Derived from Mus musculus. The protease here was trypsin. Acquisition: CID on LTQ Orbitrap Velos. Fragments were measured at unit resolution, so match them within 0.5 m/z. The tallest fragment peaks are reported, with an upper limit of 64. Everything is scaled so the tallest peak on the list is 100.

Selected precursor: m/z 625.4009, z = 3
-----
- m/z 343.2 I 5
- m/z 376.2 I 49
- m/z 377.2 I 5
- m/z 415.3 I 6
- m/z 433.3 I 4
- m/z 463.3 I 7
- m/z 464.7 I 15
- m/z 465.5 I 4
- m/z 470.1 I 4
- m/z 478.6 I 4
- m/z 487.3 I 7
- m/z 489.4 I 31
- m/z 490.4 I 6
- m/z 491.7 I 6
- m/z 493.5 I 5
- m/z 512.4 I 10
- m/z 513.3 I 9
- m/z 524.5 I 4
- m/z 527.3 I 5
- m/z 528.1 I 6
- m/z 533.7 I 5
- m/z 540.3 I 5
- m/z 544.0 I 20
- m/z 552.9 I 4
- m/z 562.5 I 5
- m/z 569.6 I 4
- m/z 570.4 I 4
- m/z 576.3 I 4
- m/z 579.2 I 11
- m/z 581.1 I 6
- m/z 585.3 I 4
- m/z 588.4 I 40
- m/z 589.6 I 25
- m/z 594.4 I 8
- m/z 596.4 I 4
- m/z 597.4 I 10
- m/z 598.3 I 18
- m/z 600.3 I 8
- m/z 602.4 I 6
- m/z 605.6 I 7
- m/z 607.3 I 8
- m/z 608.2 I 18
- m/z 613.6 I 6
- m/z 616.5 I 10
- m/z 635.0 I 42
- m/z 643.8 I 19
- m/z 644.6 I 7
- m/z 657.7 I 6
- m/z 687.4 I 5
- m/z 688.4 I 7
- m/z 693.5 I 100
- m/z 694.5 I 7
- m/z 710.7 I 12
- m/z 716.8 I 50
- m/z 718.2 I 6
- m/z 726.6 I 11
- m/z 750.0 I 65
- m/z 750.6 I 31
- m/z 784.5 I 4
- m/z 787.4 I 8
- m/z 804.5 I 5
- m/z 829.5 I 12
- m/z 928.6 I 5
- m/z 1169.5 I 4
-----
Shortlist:
1. (tmt)-LPYLLVGDSVVLK(tmt), probability 0.99
Formula: C84[13C]8H154N16[15N]2O22 | Calculated monoisotopic mass: 1873.1694 Da | Precursor error: +6.1 ppm | Bonds covered: 9 of 12 | Source protein: Protein O-glucosyltransferase 2 (Poglut2, Q9JHP7) | Precursor neutral mass: 1873.181 Da
Explained peaks: 376.2 = y1, 489.4 = y2, 588.4 = y3, 687.4 = y4, 718.2 = y11^2, 343.2 = b1, 829.5 = b5, 928.6 = b6, 493.5 = b7^2, 594.4 = b9^2, 643.8 = b10^2, 693.5 = b11^2, 750.0 = b12^2, 570.4 = y3-H2O, 635.0 = b10-H2O^2, 464.7 = b6^2 or y7-H2O^2, 377.2 = y1+i, 490.4 = y2+i